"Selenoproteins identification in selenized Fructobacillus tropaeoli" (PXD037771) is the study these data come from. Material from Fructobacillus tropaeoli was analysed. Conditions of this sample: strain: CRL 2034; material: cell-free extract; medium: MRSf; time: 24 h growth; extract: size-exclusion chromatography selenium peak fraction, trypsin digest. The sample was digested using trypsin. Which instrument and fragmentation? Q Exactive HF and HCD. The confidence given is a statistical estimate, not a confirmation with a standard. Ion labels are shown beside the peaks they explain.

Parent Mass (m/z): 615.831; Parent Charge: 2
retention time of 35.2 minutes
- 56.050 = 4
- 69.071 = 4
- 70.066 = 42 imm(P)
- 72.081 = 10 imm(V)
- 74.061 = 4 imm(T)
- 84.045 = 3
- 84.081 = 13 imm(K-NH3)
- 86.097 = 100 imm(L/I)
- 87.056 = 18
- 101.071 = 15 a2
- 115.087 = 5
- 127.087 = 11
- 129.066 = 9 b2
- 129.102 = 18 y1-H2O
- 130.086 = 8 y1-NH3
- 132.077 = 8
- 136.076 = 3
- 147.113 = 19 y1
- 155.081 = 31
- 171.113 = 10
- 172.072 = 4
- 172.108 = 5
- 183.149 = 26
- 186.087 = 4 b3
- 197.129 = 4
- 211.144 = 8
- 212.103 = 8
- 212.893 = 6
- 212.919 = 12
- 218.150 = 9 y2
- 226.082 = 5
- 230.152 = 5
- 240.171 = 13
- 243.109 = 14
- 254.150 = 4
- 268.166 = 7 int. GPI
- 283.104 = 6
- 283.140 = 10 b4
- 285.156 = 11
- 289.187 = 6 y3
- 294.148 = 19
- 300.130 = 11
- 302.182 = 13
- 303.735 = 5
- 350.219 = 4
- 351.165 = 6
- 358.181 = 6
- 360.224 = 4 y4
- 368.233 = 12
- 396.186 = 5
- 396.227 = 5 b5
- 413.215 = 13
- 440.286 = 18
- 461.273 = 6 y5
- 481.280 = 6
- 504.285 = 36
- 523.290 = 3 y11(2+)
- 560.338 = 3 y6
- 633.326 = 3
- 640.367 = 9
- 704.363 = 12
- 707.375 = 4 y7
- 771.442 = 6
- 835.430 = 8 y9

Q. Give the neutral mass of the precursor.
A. A neutral mass of 1229.647 Da follows from (m/z − 1.00728) × 2.

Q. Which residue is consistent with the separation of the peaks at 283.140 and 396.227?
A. Spacing 113.087 -> leucine or isoleucine (L/I), residue mass 113.084.

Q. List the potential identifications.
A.
- GAGPIGAM[+15.9949]VTAAAK (99%)